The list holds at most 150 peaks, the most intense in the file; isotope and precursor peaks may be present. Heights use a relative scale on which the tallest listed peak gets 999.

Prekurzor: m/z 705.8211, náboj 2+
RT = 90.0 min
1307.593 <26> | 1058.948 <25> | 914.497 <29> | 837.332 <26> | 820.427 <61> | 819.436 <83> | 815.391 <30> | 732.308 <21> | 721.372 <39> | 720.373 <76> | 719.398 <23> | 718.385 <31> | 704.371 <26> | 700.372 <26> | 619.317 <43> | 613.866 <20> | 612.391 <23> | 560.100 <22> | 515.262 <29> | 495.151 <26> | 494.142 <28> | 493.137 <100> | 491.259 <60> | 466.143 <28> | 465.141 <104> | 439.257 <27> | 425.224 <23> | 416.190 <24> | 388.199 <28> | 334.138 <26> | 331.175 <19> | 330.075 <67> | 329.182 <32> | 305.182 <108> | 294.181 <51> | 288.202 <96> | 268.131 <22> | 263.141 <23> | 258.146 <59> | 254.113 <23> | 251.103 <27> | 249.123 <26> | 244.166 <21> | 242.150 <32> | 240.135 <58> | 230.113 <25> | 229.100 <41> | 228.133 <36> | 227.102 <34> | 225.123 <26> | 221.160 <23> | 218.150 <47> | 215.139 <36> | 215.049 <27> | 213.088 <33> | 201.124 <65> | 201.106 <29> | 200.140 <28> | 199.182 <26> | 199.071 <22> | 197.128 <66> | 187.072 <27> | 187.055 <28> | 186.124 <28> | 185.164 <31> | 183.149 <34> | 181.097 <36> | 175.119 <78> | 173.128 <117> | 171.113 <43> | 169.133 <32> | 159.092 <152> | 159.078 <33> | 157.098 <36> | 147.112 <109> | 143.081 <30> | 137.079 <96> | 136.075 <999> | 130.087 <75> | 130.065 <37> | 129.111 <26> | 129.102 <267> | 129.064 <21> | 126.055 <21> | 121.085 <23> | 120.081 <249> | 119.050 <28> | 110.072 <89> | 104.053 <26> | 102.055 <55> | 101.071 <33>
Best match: C(pyrocam)ADYVVTGAWSAK
Assignment confidence: leaning
Lower-ranked matches: -
Marked peaks:
101.071	internal GA-28
129.064	internal GA
129.102	y1-18
130.087	y1-17
136.075	imm(Y)
137.079	imm(Y) isotope
147.112	y1
159.078	internal TG
159.092	imm(W)
187.055	a2
187.072	internal AD
200.140	y2-18
201.124	y2-17
215.049	b2
218.150	y2
230.113	internal TGA
240.135	internal VTG-18
258.146	internal VTG
305.182	y3
329.182	internal VTGA
330.075	b3
416.190	internal TGAW
465.141	a4
466.143	a4 isotope
491.259	y4
493.137	b4
494.142	b4 isotope
619.317	y6
720.373	y7
721.372	y7 isotope
819.436	y8

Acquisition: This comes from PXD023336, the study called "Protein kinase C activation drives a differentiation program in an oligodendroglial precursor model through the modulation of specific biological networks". Organism: Homo sapiens. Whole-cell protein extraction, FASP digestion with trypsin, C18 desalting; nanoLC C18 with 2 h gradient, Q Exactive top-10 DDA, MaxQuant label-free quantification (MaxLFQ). Recorded for this sample: strain: MO3.13 oligodendroglial cell line; material: cells; treatment: untreated control; medium: DMEM high glucose with 10% FBS. Peptides were generated by digestion with trypsin. Instrument used: Q Exactive. Fragmentation used: HCD.